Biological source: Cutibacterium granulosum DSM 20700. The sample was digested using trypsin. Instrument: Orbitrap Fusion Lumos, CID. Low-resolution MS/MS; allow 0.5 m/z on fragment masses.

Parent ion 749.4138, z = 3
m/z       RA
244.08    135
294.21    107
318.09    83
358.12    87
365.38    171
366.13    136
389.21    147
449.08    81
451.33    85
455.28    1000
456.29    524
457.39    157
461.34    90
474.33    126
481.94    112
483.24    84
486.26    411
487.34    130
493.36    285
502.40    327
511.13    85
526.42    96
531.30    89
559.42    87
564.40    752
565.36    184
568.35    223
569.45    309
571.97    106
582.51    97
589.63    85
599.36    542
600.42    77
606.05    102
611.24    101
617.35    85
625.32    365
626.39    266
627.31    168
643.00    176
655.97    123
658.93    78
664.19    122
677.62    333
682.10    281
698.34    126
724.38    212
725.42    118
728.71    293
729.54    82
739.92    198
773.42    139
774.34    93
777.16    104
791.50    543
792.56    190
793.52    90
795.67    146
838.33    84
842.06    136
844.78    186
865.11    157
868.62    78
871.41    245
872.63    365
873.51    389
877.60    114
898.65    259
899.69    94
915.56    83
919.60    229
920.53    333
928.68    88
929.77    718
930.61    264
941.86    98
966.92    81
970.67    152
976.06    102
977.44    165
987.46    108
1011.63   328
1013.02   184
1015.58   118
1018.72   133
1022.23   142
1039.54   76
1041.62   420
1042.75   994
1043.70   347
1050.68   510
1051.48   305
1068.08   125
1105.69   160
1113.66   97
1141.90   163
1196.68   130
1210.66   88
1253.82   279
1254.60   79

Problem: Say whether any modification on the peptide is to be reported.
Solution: Modifications to report: none.

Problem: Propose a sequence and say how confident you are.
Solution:
1. LGAFLGPDKELSVQNLAQAFK (0.99)

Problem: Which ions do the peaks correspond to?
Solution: [(294.21, "y(2)+"), (365.38, "y(3)+"), (493.36, "y(4)+"), (564.40, "y(5)+"), (677.62, "y(6)+"), (791.50, "y(7)+"), (919.60, "y(8)+"), (1018.72, "y(9)+"), (1105.69, "y(10)+"), (844.78, "y(15)++"), (929.77, "y(17)++"), (389.21, "b(4)+"), (502.40, "b(5)+"), (559.42, "b(6)+"), (728.71, "b(14)++"), (842.06, "b(16)++"), (877.60, "b(17)++"), (941.86, "b(18)++"), (1050.68, "b(20)++"), (606.05, "b(12)-H2O++"), (868.62, "b(17)-H2O++"), (1041.62, "b(20)-H2O++"), (474.33, "a(5)+"), (565.36, "y(5)+ 13C"), (792.56, "y(7)+ 13C")]